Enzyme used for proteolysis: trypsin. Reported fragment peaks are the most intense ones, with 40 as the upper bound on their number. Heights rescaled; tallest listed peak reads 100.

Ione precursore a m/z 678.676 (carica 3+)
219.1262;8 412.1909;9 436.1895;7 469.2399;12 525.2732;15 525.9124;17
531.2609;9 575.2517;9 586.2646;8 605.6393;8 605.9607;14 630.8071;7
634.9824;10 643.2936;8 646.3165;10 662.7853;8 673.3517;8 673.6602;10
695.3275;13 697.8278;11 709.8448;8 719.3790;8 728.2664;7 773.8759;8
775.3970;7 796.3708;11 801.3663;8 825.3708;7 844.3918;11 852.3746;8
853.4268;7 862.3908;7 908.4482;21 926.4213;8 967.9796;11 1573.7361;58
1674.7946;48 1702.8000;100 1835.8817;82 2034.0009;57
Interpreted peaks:
646.32,b12++
908.45,b16++
967.98,y17++
1702.80,b15+
1835.88,y16+
Candidate sequences:
#1 VVGGEDARPHSWPWQISL: 55%
#2 another sequence or form: 45%